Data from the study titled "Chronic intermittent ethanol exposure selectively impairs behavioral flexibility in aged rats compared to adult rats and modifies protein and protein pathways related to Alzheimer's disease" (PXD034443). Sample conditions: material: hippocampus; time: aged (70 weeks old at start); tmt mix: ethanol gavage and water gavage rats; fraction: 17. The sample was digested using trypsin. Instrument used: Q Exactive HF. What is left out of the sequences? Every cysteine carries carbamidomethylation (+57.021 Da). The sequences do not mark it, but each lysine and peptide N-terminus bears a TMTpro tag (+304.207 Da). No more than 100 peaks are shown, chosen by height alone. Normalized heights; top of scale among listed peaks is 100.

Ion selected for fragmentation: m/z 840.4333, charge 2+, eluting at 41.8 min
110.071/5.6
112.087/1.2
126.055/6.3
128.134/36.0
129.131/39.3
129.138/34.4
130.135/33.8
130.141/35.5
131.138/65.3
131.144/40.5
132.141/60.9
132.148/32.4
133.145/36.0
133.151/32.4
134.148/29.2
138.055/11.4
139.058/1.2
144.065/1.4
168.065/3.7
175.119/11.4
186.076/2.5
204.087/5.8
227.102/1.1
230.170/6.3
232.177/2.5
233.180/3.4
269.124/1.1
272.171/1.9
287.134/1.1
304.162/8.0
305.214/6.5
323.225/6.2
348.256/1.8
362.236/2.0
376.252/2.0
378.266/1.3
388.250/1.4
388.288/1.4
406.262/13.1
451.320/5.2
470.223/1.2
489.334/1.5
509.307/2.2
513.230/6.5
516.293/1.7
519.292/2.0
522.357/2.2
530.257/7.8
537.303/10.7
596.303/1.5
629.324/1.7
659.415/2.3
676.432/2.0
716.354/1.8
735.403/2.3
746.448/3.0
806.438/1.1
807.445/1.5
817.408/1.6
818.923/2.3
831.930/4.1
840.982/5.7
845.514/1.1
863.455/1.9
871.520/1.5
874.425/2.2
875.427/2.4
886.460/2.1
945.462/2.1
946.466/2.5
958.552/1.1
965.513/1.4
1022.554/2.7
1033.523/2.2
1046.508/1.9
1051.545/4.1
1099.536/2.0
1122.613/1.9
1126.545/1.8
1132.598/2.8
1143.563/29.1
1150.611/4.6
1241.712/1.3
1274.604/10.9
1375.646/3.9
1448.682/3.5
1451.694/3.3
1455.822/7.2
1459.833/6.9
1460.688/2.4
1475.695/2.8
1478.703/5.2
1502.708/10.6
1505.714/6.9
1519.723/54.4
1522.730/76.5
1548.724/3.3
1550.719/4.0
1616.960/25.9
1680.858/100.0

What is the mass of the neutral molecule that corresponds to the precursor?
From (m/z − 1.00728) × 2 we get 1678.852 Da.

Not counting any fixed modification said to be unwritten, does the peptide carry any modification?
Nope.

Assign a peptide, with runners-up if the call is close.
TMPTAGTSVPEER
Confidence: near certain, 99%

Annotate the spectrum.
tag reporter at 131.138, tag reporter at 132.141, tag reporter at 131.144, tag reporter at 129.131, tag reporter at 128.134, tag reporter at 133.145, tag reporter at 130.141, tag reporter at 129.138, tag reporter at 130.135, tag reporter at 133.151, tag reporter at 132.148, tag reporter at 134.148, y11 at 1143.563, b1 at 406.262, y1 at 175.119, y12 at 1274.604, b2 at 537.303, y2 at 304.162, y4 at 530.257, y4-NH3 at 513.230, whole tag at 305.214, b9 at 1150.611, b8 at 1051.545, b9-H2O at 1132.598, y9 13C at 946.466, y8 13C at 875.427, b4 at 735.403, y8 at 874.425, b8-H2O at 1033.523, a2 at 509.307, y9 at 945.462, b2-H2O at 519.292, y10 at 1046.508, b6 at 863.455, a9 at 1122.613, y6 at 716.354, y11-NH3 at 1126.545, y5 at 629.324, y7 at 817.408, a1 at 378.266, immonium R-NH3 at 112.087, b5 at 806.438, y2-NH3 at 287.134

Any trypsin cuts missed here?
None present.